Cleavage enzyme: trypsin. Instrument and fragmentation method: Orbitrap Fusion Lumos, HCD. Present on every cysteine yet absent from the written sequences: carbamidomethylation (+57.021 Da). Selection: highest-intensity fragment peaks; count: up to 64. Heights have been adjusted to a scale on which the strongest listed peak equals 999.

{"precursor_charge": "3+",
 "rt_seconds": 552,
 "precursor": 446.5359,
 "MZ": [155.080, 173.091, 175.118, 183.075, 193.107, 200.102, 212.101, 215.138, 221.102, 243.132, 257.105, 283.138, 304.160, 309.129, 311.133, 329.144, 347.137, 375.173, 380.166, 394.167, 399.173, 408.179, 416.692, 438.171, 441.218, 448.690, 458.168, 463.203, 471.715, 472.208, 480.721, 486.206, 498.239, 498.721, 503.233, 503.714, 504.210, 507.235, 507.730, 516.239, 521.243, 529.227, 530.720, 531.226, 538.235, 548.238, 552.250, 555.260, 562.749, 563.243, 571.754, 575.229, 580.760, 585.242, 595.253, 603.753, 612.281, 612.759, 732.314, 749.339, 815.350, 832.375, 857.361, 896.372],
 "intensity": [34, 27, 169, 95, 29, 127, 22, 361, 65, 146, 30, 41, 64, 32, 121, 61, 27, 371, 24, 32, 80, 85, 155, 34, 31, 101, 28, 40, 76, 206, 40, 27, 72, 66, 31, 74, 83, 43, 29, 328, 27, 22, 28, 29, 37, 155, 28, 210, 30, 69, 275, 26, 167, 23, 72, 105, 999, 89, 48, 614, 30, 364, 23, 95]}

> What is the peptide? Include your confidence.
IEAQM[Oxidation]HGGGHER [very strong, 99%]

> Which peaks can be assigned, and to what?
{"612.281": "y6", "749.339": "y7", "375.173": "y7++", "832.375": "y8-CH4SO", "215.138": "a2", "516.239": "y10-CH4SO++", "555.260": "y5", "175.118": "y1", "580.760": "y11-CH4SO++", "416.692": "y8-CH4SO++", "548.238": "y10++", "243.132": "b2", "200.102": "AQ internal", "311.133": "EAQ-H2O internal", "603.753": "y11-H2O++", "448.690": "y8++", "896.372": "y8", "612.759": "y11++", "504.210": "y9-NH3++", "503.714": "y9-H2O++", "498.239": "y4", "595.253": "y6-NH3", "304.160": "y2", "329.144": "EAQ internal", "732.314": "y7-NH3", "538.235": "y5-NH3", "309.129": "HGGG internal", "441.218": "y3", "347.137": "AQM[Oxidation] internal"}

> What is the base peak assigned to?
At m/z 612.281: y6, corresponding to the last 6 residues (GGGHER), charge 1+.